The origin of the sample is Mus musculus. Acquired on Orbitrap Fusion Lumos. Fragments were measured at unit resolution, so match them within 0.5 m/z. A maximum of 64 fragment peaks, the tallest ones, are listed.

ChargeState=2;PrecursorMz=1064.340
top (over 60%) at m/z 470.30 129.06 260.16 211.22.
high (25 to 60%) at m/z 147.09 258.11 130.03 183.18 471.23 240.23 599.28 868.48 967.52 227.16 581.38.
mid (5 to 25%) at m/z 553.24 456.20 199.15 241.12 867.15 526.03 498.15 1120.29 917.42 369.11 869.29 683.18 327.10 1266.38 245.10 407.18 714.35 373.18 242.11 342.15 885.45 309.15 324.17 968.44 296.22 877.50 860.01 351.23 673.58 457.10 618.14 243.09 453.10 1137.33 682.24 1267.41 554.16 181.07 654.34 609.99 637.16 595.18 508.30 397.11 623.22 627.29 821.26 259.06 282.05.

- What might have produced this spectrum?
  KES(ph)ES(ph)EDS(ph)S(ph)DDEPLIK - 99%

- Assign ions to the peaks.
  {"470.30": "y4+", "129.06": "y1-H2O+", "260.16": "y2+", "147.09": "y1+", "258.11": "b2+", "471.23": "y4+ isotope", "240.23": "b2-H2O+", "599.28": "y5+", "581.38": "y5-H2O+", "456.20": "b4-H3PO4+", "327.10": "b3-H3PO4+", "407.18": "b3-H2O+", "714.35": "y6+", "373.18": "y3+", "554.16": "b4+", "397.11": "a3+", "623.22": "b5-H3PO4+"}

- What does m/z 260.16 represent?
  m/z 260.16 represents y2+, namely the last 2 residues (IK), charge 1+.

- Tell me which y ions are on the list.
  y1, y2, y3, y4, y5 and y6.

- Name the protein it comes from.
  Protein DEK (Dek, Q7TNV0), residues 304 to 319.

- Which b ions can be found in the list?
  b2 and b4.